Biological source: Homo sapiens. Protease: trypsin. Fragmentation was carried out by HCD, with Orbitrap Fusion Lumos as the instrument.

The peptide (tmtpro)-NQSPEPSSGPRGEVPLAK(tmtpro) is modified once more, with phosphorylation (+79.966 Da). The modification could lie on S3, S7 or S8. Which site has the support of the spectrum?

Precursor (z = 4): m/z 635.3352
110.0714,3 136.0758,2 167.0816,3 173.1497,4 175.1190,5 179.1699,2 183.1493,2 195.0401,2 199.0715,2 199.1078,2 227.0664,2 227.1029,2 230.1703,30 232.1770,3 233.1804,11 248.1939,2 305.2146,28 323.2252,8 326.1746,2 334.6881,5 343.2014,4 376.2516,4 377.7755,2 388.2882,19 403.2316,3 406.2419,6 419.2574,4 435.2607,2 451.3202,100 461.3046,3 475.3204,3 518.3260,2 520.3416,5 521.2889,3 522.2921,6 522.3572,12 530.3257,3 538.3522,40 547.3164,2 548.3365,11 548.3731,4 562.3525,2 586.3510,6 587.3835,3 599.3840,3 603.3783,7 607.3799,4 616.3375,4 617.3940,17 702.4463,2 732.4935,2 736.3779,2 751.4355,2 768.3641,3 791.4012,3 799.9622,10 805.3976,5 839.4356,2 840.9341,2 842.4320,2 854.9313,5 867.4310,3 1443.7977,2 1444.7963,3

So it is S3: (tmtpro)-NQS(ph)PEPSSGPRGEVPLAK(tmtpro). S3, not S7, is consistent with y12++ at 751.4355 and y13++ at 799.9622. The ion evidence from y12++ at 751.4355 and y13++ at 799.9622 matches a modified S3 and not a modification on S8.

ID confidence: 99%
Fragment annotation:
- intact tag, 305.21
- b1, 419.26
- y1, 451.32
- y2, 522.36
- b2, 547.32
- b3-H3PO4, 616.34
- y4, 732.49
- y12++, 751.44
- y13++, 799.96
- b13-H3PO4++, 805.40
- b5-H3PO4, 842.43
- b14-H3PO4++, 854.93